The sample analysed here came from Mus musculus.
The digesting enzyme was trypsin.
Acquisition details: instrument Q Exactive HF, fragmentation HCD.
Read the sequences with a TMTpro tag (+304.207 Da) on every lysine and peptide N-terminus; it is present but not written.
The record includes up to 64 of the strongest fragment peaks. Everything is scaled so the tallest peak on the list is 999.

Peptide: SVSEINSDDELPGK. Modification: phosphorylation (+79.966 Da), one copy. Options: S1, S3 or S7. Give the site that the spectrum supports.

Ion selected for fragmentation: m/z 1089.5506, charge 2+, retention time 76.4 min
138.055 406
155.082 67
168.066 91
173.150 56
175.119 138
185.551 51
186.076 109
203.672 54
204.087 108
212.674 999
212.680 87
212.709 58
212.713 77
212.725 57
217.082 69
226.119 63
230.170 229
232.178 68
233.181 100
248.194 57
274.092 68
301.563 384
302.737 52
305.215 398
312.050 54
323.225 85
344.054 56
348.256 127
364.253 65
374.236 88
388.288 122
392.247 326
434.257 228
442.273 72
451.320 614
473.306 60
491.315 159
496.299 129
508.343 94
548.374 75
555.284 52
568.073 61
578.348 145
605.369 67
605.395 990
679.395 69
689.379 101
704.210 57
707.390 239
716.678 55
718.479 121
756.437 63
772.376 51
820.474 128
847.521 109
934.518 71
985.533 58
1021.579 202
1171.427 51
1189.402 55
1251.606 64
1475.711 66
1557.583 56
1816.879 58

The ion evidence from b3 at 578.348, b4 at 707.390 and b5 at 820.474 matches a modified S7 and not a modification on S3. On the basis of b1 at 392.247, b3 at 578.348 and b4 at 707.390, the site that fits is S7, not S1. The modification is located at S7, i.e. SVSEINS(+79.97)DDELPGK.

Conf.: 99%
Peak identities:
451.320 y1
508.343 y2
605.395 y3
718.479 y4
847.521 y5
392.247 b1
491.315 b2
578.348 b3
707.390 b4
820.474 b5
934.518 b6
473.306 b2-H2O
689.379 b4-H2O
1475.711 b11-H3PO4
364.253 a1
679.395 a4
305.215 whole tag